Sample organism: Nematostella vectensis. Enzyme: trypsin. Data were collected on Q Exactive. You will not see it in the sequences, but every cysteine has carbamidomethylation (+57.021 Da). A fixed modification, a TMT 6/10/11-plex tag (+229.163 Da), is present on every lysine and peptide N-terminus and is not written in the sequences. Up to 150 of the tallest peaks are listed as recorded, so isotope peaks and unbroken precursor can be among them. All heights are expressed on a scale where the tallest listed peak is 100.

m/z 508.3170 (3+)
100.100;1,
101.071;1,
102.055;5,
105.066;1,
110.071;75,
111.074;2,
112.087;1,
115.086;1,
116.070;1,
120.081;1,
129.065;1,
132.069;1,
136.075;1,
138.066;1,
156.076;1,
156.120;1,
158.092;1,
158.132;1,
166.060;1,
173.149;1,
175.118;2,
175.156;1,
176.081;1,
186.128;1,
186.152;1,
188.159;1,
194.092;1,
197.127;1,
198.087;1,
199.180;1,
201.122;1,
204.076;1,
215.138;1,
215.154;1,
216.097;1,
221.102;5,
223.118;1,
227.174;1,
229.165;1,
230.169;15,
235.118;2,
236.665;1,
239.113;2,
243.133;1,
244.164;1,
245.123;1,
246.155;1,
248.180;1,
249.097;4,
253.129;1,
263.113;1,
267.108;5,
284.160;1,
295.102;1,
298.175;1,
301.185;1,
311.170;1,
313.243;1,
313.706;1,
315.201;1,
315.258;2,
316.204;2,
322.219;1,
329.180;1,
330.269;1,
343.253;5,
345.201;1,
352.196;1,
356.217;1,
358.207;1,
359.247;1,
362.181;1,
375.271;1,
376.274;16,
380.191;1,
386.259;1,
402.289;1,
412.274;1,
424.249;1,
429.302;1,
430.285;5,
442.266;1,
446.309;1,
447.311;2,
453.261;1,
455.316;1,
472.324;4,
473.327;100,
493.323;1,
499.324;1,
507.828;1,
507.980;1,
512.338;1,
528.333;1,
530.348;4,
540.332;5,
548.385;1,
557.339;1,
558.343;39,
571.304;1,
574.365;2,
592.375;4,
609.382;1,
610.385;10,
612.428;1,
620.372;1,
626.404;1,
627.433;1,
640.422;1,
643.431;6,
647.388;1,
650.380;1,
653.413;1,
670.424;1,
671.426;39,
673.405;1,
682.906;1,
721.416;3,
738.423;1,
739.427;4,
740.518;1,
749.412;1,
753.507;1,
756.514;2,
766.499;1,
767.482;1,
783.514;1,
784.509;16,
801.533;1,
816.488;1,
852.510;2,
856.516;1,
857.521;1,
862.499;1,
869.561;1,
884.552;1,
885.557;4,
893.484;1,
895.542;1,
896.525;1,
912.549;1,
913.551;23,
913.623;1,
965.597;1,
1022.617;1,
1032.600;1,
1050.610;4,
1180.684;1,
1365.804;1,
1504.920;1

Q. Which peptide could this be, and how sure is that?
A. LSQIIEHPK
Posterior probability: 99%
Could also be: none found

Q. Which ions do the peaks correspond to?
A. 101.071 (Imm-Q); 102.055 (Imm-E); 110.071 (Imm-H); 111.074 (Imm-H M+1); 198.087 (int(SQ-H2O)); 199.180 (int(II-CO)); 215.138 (int(IE-CO)); 216.097 (int(SQ)); 227.174 (int(II)); 230.169 (whole tag); 235.118 (int(HP)); 239.113 (int(EH-CO)); 243.133 (int(IE)); 249.097 (int(EH-H2O)); 267.108 (int(EH)); 311.170 (int(SQI-H2O)); 315.258 (a1); 329.180 (int(SQI)); 343.253 (b1); 356.217 (int(IIE)); 359.247 (y1-NH3); 362.181 (int(IEH-H2O)); 376.274 (y1); 380.191 (int(IEH)); 402.289 (a2); 412.274 (b2-H2O); 430.285 (b2); 442.266 (int(SQII)); 455.316 (y2-H2O); 473.327 (y2); 530.348 (a3); 540.332 (b3-H2O); 558.343 (b3); 592.375 (y3-H2O); 610.385 (y3); 643.431 (a4); 653.413 (b4-H2O); 671.426 (b4); 721.416 (y4-H2O); 739.427 (y4); 756.514 (a5); 766.499 (b5-H2O); 767.482 (b5-NH3); 784.509 (b5); 852.510 (y5); 885.557 (a6); 895.542 (b6-H2O); 896.525 (b6-NH3); 913.551 (b6); 965.597 (y6); 1022.617 (a7); 1032.600 (b7-H2O); 1050.610 (b7); 1180.684 (y8)